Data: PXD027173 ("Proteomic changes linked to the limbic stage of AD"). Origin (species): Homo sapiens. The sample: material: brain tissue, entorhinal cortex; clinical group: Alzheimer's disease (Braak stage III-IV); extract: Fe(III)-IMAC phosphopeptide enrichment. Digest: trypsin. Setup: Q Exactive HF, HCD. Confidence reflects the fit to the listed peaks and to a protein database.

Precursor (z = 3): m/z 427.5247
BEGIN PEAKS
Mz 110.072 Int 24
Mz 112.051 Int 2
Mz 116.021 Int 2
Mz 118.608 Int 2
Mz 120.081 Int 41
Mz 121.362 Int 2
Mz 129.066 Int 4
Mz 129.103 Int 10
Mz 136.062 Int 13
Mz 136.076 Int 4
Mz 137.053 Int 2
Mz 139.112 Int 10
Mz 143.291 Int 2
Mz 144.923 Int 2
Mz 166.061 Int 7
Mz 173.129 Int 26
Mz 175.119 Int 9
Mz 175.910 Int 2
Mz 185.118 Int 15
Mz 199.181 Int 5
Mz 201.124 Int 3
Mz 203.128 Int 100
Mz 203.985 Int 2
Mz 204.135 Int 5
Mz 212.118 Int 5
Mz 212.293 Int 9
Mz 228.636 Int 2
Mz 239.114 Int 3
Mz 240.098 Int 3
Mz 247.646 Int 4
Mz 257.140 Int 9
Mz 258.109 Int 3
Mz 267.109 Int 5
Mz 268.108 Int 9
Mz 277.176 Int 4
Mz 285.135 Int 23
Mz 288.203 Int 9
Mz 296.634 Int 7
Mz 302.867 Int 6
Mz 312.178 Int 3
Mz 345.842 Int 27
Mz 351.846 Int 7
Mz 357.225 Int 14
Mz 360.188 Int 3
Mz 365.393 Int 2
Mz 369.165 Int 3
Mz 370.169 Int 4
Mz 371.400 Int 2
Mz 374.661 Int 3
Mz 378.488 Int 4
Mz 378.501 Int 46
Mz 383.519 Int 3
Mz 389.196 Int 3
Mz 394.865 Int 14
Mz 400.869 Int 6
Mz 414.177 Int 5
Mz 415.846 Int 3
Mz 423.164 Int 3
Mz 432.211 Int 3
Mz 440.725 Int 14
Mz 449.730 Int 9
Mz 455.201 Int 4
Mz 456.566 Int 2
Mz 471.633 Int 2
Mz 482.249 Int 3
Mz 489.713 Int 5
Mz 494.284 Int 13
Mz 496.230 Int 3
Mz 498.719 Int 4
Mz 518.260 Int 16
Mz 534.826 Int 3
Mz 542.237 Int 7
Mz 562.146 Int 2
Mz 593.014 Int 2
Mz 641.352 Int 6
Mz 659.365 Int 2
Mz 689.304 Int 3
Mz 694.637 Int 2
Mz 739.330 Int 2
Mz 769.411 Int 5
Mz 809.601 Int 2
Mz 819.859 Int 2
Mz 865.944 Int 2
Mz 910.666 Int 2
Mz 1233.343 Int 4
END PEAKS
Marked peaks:
y1 +R: 175.119
y2 +L: 288.203
y3 +S(+79.97): 455.201
y4²⁺ +H: 296.634
y5 +F: 739.330
y5²⁺: 370.169
y7²⁺ +EQ: 498.719
y8³⁺ +H: 378.501
b2 +FH: 285.135
b3 +E: 414.177
b4 +Q: 542.237
b5 +F: 689.304
y3-H3PO4: 357.225
y4-H3PO4: 494.284
y4-H3PO4²⁺: 247.646
y5-H3PO4: 641.352
y6-H3PO4: 769.411
y7-H3PO4²⁺: 449.730
y7-H2O²⁺: 489.713
y8-H3PO4²⁺: 518.260
a2: 257.140
precursor-H3PO4³⁺: 394.865
H immonium: 110.072
F immonium: 120.081
Peptide call: FHEQFHS(+79.97)LR (99%)
Modifications: phosphorylation on S7 | Calculated mass: 1279.5499 Da | Error: +1.8 ppm | Intensity explained: 42% | Source protein: Huntingtin-interacting protein 1-related protein (HIP1R, O75146) | Residues: 253-261 | Measured neutral mass: 1279.552 Da | Residues whose order the peaks leave open: none